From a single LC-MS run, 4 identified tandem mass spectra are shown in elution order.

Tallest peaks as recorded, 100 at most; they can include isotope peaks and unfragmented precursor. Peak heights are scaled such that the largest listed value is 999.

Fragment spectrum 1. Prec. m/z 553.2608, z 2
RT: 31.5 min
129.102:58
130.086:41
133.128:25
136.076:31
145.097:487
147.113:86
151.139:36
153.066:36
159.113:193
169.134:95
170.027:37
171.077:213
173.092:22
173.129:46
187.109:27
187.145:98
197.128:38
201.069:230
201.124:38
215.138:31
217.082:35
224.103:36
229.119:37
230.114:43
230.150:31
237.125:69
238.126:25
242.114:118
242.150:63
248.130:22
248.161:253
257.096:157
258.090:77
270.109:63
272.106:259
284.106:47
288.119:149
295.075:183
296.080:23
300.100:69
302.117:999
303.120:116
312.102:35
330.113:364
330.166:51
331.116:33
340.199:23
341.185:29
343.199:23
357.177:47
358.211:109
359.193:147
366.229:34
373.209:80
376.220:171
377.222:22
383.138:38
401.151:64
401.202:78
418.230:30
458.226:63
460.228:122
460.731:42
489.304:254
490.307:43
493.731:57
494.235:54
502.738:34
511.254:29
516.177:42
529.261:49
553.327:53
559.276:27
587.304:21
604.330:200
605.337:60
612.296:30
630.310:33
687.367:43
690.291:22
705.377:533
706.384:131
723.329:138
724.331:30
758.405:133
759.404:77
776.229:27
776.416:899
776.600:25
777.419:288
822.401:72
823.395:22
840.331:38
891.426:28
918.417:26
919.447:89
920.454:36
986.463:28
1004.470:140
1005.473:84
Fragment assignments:
129.10: y1-18
130.09: y1-17
145.10: int(AT-28)
147.11: y1
173.09: int(AT)
201.12: int(DL-28)
217.08: int(TD)
229.12: int(DL)
230.11: int(QT)
230.15: y2-18
242.15: int(LQ)
248.16: y2
270.11: int(ATD-18)
272.11: int(C[+125.0477]A-28)
288.12: int(ATD)
300.10: int(C[+125.0477]A)
302.12: a2
303.12: a2 isotope
312.10: b2-18
330.11: b2
330.17: int(TDL)
331.12: b2 isotope
343.20: int(LQT)
357.18: int(DLQ)
358.21: y3-18
359.19: y3-17
376.22: y3
377.22: y3 isotope
383.14: b3-18
401.15: b3
401.20: int(ATDL)
458.23: int(TDLQ)
489.30: y4
490.31: y4 isotope
493.73: y8-18(2+)
494.24: y8-18(2+) isotope
502.74: y8(2+)
516.18: int(C[+125.0477]ATD)
587.30: y5-17
604.33: y5
605.34: y5 isotope
687.37: y6-18
705.38: y6
706.38: y6 isotope
758.41: y7-18
759.40: y7-18 isotope
776.42: y7
777.42: y7 isotope
986.46: y8-18
1004.47: y8
1005.47: y8 isotope
Peptide: TC[+125.0477]ATDLQTK [good, 90%]

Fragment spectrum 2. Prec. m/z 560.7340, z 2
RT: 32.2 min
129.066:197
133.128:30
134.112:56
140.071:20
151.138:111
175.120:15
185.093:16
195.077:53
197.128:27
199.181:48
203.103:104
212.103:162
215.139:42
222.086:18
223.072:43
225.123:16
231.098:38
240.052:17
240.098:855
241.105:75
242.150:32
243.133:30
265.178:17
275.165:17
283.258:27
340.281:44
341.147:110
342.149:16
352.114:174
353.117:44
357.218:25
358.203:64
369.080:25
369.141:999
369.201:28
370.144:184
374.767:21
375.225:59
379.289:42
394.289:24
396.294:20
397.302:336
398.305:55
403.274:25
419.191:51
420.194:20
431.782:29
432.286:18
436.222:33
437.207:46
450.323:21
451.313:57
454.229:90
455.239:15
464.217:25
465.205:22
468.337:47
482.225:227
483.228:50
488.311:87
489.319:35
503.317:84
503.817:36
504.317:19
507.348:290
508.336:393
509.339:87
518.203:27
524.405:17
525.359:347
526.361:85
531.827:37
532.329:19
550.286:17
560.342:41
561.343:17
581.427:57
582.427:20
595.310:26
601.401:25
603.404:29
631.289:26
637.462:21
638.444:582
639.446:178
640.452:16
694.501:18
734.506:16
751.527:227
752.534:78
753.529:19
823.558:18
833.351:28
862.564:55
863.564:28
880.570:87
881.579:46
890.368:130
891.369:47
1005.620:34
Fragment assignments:
175.12: y1
203.10: a2
231.10: b2
518.20: y3
631.29: y4
833.35: y6
890.37: y7
891.37: y7 isotope
Peptide: TEGSDLC[+125.0477]DR [good, 90%]

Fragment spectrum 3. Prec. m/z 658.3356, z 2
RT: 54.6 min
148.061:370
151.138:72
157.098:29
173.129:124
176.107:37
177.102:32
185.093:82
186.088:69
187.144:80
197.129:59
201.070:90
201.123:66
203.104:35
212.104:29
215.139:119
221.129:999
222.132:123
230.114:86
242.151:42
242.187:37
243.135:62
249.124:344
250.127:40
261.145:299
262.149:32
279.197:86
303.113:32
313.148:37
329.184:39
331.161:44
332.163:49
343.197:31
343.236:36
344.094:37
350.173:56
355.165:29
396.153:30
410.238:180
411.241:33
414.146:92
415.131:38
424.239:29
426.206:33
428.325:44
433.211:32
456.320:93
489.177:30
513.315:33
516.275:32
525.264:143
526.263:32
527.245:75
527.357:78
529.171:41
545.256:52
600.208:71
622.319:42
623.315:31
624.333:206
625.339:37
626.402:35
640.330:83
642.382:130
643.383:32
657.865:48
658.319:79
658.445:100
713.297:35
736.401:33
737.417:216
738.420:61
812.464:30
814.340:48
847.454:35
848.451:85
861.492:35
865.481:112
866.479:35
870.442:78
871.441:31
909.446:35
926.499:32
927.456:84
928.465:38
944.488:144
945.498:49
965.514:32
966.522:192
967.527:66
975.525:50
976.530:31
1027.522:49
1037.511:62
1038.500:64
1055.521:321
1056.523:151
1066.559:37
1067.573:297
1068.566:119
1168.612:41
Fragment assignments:
148.06: y1
242.19: b2
243.14: y2-18
261.15: y2
262.15: y2 isotope
343.24: b3
414.15: int(C[+125.0477]GQ)
415.13: int(ADC[+125.0477])
428.33: a4
456.32: b4
527.36: b5
529.17: int(DC[+125.0477]GQ)
642.38: b6
643.38: b6 isotope
870.44: b7
871.44: b7 isotope
909.45: b8-18
927.46: b8
928.47: b8 isotope
1027.52: a9
1037.51: b9-18
1038.50: b9-17
1055.52: b9
1056.52: b9 isotope
1168.61: b10
Peptide: KITIADC[+125.0477]GQLE [good, 90%]

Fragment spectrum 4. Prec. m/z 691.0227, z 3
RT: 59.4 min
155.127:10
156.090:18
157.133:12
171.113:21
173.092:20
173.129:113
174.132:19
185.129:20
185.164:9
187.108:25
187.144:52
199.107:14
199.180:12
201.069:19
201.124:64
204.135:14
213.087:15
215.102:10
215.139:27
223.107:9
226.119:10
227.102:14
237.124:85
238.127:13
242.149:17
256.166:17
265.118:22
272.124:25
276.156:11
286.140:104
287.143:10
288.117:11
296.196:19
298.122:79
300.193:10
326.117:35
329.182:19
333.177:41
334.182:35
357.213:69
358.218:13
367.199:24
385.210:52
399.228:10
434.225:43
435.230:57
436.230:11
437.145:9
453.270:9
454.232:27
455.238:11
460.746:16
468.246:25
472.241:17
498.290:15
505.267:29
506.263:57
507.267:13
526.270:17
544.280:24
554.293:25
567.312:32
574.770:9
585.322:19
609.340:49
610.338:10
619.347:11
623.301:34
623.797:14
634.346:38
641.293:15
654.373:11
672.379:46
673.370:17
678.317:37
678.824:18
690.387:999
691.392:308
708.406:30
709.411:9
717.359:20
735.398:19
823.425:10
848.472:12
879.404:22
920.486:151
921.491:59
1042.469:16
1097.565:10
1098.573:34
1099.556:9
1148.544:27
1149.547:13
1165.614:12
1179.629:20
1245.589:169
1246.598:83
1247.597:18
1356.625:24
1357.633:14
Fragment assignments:
171.11: b2
187.11: y2-17
204.14: y2
272.12: int(GDV)
286.14: b3
287.14: b3 isotope
300.19: int(VIS)
329.18: int(SIQ)
357.21: a4
358.22: a4 isotope
367.20: y3
385.21: b4
460.75: y7(2+)
498.29: b5
554.29: int(PDVK[+114.0429])
567.31: b6-18
574.77: y8(2+)
585.32: b6
609.34: y4
610.34: y4 isotope
623.30: y9(2+)
623.80: y9(2+) isotope
678.32: y10-18(2+)
678.82: y10-18(2+) isotope
708.41: y5
709.41: y5 isotope
717.36: int(PDVK[+114.0429]Y)
823.43: y6
879.40: int(PC[+125.0477]PDVK[+114.0429])
920.49: y7
921.49: y7 isotope
1148.54: y8
1149.55: y8 isotope
1245.59: y9
1246.60: y9 isotope
1247.60: y9 2nd isotope
1356.63: y10-17
1357.63: y10-17 isotope
Peptide: LGDVISIQPC[+125.0477]PDVK[+114.0429]YGK [good, 90%]

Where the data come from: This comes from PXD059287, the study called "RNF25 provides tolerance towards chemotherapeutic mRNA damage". This sample is of Homo sapiens origin. Proteolysis: trypsin. The instrument was Q Exactive Plus, and the fragmentation method was HCD.